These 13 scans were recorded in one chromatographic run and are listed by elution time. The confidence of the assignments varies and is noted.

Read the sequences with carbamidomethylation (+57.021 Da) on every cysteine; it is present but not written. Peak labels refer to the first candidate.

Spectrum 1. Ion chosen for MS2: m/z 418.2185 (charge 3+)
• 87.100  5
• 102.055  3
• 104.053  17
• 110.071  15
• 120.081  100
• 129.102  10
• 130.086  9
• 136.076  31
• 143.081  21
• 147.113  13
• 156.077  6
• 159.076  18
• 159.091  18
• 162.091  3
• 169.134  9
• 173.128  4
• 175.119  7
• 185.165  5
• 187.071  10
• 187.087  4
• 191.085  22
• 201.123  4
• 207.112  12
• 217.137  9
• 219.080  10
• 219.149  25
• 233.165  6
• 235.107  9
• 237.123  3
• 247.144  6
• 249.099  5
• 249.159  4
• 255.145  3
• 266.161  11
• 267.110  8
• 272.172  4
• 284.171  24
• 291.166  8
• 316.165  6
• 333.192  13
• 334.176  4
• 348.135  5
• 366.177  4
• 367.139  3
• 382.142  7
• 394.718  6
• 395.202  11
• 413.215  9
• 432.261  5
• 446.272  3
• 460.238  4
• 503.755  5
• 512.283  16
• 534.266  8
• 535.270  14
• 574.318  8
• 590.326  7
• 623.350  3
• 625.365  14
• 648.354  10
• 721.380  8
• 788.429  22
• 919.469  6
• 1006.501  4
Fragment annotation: none made
Match: no peptide assigned

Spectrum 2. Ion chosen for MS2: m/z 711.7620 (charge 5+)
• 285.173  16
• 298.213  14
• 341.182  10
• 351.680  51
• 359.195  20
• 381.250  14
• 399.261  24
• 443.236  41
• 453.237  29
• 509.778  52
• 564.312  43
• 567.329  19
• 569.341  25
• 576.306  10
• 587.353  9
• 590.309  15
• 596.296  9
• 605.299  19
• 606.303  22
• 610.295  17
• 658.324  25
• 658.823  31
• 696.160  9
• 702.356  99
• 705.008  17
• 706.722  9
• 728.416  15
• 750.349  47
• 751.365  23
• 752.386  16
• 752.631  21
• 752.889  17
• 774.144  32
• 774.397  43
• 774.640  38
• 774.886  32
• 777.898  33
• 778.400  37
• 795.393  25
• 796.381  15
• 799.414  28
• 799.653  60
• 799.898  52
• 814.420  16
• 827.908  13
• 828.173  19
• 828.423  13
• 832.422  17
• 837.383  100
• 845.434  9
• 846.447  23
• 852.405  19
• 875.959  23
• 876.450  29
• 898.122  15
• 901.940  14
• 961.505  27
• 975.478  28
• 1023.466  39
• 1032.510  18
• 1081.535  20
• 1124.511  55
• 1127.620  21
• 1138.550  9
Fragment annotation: 285.17 -> y5++, 569.34 -> y5, 752.39 -> y7-NH3, 777.90 -> b14++, 778.40 -> b14++ iso1, 852.41 -> y16++, 875.96 -> b16++, 901.94 -> y17++
Match: VQIKFPDRSPAGEEPVVNGDGEHLDPEAPISPR via the M+2 peak - possible, 60%

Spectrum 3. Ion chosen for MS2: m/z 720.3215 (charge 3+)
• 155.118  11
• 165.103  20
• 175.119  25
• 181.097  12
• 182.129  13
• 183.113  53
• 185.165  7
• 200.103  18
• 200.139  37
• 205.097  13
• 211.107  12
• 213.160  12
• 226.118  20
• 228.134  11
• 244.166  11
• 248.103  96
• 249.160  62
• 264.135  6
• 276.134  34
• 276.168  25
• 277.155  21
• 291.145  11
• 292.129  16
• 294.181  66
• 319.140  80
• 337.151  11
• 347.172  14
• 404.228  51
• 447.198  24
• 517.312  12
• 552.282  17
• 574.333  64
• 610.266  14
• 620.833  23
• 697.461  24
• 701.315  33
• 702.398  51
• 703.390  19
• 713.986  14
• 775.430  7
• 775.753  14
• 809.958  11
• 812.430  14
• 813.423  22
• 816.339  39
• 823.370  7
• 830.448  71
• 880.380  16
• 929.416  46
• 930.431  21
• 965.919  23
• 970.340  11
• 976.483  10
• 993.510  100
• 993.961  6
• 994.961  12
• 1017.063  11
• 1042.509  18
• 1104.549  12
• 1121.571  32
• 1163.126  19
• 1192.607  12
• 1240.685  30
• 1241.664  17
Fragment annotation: 200.14 -> a2, 211.11 -> b2-NH3, 228.13 -> b2, 277.16 -> y2-NH3, 294.18 -> y2, 701.32 -> y5, 713.99 -> precursor-H2O+++, 816.34 -> y6, 880.38 -> y14++, 929.42 -> y7, 965.92 -> y16++, 970.34 -> b9-H2O, 1042.51 -> y8
Match: QVGNDDDEDKILDYEDFK via the M+1 peak - probable, 90%

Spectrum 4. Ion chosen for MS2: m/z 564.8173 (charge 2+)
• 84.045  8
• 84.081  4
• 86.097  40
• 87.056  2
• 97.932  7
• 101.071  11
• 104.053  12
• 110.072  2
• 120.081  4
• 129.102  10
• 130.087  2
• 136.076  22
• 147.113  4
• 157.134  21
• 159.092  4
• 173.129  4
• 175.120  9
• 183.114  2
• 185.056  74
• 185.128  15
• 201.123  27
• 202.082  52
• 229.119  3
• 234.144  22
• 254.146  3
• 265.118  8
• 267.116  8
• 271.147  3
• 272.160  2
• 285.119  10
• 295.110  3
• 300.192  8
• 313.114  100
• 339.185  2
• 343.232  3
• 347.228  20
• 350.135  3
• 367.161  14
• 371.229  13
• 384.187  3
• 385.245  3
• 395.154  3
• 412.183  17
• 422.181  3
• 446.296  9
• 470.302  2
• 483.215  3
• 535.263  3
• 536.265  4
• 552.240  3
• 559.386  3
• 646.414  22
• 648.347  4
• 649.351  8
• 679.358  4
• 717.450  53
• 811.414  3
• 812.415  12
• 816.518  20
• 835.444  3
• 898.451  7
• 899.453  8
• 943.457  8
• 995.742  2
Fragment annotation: 84.08 -> Imm-K-NH3, 86.10 -> Imm-L/I, 87.06 -> Imm-N, 129.10 -> y1-H2O, 130.09 -> y1-NH3, 147.11 -> y1, 173.13 -> int SL-CO, 183.11 -> int SL-H2O, 185.06 -> b2-NH3, 201.12 -> int SL, 202.08 -> b2, 234.14 -> y2, 272.16 -> int ASL, 285.12 -> a3, 300.19 -> int SLV, 313.11 -> b3, 347.23 -> y3, 371.23 -> int VASL, 384.19 -> a4, 395.15 -> b4-NH3, 412.18 -> b4, 446.30 -> y4, 483.22 -> b5, 552.24 -> b6-H2O, 559.39 -> y5, 646.41 -> y6, 717.45 -> y7, 816.52 -> y8
Match: SNQ[Ammonia-loss]VASLVISK - possible, 55%; alternatively SN[Ammonia-loss]QVASLVISK - unlikely, 20%
Too few site-determining ions to place the modification firmly.

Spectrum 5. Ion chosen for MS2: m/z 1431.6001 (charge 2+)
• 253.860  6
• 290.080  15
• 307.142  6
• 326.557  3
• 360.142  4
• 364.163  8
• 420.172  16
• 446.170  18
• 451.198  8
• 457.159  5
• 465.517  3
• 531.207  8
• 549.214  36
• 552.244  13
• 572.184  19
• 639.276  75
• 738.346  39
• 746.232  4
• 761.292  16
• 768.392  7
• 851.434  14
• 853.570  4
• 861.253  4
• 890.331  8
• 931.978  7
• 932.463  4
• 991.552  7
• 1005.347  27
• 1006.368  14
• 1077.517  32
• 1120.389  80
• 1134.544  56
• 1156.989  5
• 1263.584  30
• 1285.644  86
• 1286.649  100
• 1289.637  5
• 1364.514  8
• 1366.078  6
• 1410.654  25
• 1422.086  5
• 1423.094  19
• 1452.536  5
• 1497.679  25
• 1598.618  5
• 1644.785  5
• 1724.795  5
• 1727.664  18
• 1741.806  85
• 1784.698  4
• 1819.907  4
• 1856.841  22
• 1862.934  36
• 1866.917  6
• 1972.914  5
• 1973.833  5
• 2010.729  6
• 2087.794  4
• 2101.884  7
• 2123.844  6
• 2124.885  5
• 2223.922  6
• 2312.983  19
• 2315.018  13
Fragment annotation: 290.08 -> int CE, 307.14 -> y2, 364.16 -> y3, 420.17 -> b3, 451.20 -> y4, 457.16 -> int PDED, 531.21 -> b4-H2O, 549.21 -> b4, 552.24 -> y5, 572.18 -> int PDEDD, 639.28 -> y6, 738.35 -> y7, 761.29 -> b6, 851.43 -> y8, 890.33 -> b7, 1005.35 -> b8, 1077.52 -> y10, 1120.39 -> b9, 1134.54 -> y11, 1156.99 -> y21++, 1263.58 -> y12, 1364.51 -> b11, 1410.65 -> y13, 1422.09 -> precursor-H2O++, 1497.68 -> y14, 1598.62 -> b13, 1644.79 -> y15, 1724.80 -> y16-NH3, 1727.66 -> b14, 1741.81 -> y16, 1784.70 -> b15, 1856.84 -> y17, 2123.84 -> b18, 2312.98 -> y21
Match: MKCEPDEDDPFSFEGPEIVSTSGCK via the M+1 peak - confident, 99%

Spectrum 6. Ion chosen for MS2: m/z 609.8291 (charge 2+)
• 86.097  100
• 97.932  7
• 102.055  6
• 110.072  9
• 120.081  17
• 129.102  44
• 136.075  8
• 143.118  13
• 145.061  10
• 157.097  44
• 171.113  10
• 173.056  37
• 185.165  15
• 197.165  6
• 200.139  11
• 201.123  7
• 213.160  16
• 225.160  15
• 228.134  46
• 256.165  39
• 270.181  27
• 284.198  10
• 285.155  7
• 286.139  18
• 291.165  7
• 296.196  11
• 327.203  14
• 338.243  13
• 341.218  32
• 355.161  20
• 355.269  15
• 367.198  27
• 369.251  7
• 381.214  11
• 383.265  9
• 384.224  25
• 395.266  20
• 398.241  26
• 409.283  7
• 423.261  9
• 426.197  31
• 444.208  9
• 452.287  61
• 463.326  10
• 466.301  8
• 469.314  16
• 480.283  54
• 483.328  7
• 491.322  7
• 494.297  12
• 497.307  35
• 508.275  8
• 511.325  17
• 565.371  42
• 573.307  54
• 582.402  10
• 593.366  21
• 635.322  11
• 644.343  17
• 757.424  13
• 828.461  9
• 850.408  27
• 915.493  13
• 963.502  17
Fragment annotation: 86.10 -> Imm-L/I, 129.10 -> a1, 157.10 -> b1, 256.17 -> b2, 291.17 -> y3, 369.25 -> b3, 635.32 -> y6, 850.41 -> y8, 963.50 -> y9
Match: [Carbamyl]-LVLSQACLGSK - possible, 55%

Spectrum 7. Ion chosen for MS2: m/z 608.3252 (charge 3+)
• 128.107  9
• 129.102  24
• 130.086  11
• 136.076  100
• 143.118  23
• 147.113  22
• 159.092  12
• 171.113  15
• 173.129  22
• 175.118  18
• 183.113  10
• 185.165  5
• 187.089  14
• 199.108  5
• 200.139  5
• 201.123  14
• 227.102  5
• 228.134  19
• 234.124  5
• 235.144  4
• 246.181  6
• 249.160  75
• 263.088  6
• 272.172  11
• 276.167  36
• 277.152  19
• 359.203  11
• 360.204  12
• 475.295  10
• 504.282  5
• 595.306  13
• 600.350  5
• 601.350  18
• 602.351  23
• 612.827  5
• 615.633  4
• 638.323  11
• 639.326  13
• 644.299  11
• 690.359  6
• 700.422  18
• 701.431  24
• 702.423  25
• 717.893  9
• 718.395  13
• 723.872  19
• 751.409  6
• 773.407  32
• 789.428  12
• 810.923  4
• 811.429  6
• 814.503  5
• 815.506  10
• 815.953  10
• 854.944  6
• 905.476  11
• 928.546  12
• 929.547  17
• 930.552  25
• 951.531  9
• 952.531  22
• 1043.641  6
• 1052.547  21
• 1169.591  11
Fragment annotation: 129.10 -> y1-H2O, 130.09 -> y1-NH3, 136.08 -> Imm-Y, 147.11 -> y1, 246.18 -> y2, 249.16 -> a2, 277.15 -> b2, 595.31 -> y10++, 723.87 -> y13++, 773.41 -> y14++, 854.94 -> y15++, 905.48 -> y8, 1052.55 -> y9
Match: LYVGSLHFNITEAMVK via the M+1 peak - confident, 99%

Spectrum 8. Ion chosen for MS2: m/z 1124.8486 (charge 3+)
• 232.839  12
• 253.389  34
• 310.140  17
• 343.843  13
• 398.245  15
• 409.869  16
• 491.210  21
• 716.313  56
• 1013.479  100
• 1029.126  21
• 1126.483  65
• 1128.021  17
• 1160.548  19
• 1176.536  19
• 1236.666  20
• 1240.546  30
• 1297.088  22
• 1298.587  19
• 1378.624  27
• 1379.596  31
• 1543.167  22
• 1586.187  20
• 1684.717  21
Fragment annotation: 491.21 -> int PTEY, 716.31 -> y6, 1013.48 -> y9, 1126.48 -> y19++, 1160.55 -> y10, 1240.55 -> y21++, 1297.09 -> y22++, 1378.62 -> y23++
Match: SLSPTEYIEVGTCHITDFCFPTVCQHGSK via the M+2 peak - probable, 90%

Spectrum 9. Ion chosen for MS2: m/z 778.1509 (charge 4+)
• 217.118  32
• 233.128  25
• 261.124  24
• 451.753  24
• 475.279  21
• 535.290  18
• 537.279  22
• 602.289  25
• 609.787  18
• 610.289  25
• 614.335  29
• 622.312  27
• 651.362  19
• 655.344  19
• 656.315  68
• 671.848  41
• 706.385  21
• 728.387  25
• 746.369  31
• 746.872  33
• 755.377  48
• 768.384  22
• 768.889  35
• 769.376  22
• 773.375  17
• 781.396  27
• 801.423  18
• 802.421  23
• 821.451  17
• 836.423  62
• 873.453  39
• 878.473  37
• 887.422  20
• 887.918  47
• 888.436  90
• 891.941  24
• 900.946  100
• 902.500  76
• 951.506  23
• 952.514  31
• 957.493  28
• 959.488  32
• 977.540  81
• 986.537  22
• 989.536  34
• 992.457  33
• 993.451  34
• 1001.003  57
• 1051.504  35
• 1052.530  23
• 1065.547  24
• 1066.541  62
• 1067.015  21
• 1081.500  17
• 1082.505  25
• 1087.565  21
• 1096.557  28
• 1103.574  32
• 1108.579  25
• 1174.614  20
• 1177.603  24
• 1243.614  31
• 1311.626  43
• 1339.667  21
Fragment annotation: 602.29 -> y5, 622.31 -> y11++, 671.85 -> y12++, 728.39 -> y13++, 821.45 -> b8, 836.42 -> y15++, 878.47 -> b9, 891.94 -> y16-H2O++, 900.95 -> y16++, 957.49 -> y17++, 959.49 -> y9, 977.54 -> b10, 1001.00 -> y18++, 1096.56 -> y10, 1108.58 -> b11, 1177.60 -> b12-H2O, 1243.61 -> y11
Match: GLTIHGLEGVMSLEDTLVFHAGTKPNESR via the M+1 peak - confident, 99%

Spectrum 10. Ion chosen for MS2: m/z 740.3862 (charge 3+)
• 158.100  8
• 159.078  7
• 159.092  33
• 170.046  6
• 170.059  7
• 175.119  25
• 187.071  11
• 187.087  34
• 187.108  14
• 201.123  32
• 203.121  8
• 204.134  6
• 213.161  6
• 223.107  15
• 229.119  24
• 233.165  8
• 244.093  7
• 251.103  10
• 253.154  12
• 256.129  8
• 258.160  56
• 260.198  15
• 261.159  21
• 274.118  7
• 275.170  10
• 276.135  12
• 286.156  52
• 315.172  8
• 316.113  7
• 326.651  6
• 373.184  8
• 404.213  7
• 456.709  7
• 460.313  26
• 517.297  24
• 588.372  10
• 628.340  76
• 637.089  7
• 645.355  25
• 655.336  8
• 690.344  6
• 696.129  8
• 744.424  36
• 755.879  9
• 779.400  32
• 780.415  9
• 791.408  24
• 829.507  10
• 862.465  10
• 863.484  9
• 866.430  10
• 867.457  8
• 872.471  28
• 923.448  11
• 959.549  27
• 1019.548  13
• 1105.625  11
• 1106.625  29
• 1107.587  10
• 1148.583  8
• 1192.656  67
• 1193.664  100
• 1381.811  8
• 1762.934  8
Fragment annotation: 187.11 -> y2-NH3, 204.13 -> y2, 233.17 -> a2, 261.16 -> b2, 275.17 -> y3, 316.11 -> int GEE, 404.21 -> y4, 517.30 -> y5, 645.36 -> y6, 744.42 -> y7, 867.46 -> b8-NH3, 1019.55 -> y9, 1148.58 -> y10
Match: LFLNGPEIGEEFQVQLEAGK via the M+1 peak - likely, 80%; alternatively LFLN[Deamidated]GPEIGEEFQVQLEAGK - unlikely, 15%
Deamidation and a 13C precursor both add about 1 Da.

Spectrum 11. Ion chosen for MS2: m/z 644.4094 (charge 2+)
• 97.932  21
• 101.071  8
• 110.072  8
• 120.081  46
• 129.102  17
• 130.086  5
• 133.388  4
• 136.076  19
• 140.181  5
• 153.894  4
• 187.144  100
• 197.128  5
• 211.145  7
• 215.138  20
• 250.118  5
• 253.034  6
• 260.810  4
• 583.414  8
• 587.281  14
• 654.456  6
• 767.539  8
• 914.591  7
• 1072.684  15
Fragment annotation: 120.08 -> Imm-F, 129.10 -> y1-H2O, 130.09 -> y1-NH3, 187.14 -> a2, 197.13 -> b2-H2O, 211.15 -> int PL, 215.14 -> b2, 583.41 -> y5, 654.46 -> y6, 767.54 -> y7, 914.59 -> y8, 1072.68 -> y10
Match: TIGTFLAPLLLK via the M+1 peak - probable, 90%

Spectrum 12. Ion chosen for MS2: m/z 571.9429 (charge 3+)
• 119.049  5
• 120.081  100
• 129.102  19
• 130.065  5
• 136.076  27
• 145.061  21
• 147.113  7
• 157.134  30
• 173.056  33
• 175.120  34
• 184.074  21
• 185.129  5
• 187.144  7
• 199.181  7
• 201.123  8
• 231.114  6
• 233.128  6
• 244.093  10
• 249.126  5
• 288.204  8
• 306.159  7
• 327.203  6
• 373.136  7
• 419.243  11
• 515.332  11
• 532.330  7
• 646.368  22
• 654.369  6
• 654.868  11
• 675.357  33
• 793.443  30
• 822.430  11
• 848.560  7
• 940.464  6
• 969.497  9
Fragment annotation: 120.08 -> Imm-F, 136.08 -> Imm-Y, 175.12 -> y1, 244.09 -> b2, 306.16 -> y2, 373.14 -> b3, 419.24 -> y3, 532.33 -> y4, 646.37 -> y5, 793.44 -> y6
Match: DQEWTPYFNLLMR via the M+1 peak - confident, 99%

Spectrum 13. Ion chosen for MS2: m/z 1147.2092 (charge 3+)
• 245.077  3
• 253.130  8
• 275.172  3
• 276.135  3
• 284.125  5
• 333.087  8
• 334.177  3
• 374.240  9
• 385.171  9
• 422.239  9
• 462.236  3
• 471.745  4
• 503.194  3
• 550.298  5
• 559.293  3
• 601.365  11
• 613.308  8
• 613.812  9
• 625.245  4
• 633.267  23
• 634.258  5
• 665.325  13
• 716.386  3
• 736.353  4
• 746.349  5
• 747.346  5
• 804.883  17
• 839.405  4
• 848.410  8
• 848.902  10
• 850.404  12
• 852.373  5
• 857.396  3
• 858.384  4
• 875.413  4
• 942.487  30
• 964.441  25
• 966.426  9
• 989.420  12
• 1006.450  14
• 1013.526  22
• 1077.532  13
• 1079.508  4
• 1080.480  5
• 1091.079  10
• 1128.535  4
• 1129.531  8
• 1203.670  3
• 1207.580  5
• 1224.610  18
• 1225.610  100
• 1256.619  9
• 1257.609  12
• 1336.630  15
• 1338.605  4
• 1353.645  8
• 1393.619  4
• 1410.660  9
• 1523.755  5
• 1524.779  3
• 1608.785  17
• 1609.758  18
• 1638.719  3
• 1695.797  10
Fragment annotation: 245.08 -> int ED, 284.13 -> int PDA, 334.18 -> int IYG, 374.24 -> y3, 462.24 -> int YGLQ, 471.75 -> y8++, 559.29 -> b5, 601.37 -> y5, 613.31 -> y11++, 613.81 -> y11++ iso1, 625.25 -> int PDAPED, 633.27 -> int PSWFD, 716.39 -> y6, 746.35 -> int PSWFDI, 747.35 -> b7, 857.40 -> b8-H2O, 858.38 -> b8-NH3, 875.41 -> b8, 942.49 -> y8, 989.42 -> b9-NH3, 1006.45 -> b9, 1013.53 -> y9, 1128.54 -> y10, 1129.53 -> y10 iso1, 1207.58 -> y11-H2O, 1225.61 -> y11, 1336.63 -> y12-NH3, 1353.65 -> y12, 1523.76 -> y14, 1638.72 -> b14
Match: VTLNMGMQMPSWFDIYGLQPDAPEDQVNIK via the M+2 peak - probable, 90%

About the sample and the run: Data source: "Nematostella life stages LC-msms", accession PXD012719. Sample from Nematostella vectensis. Digest: trypsin. Acquisition: HCD on Q Exactive.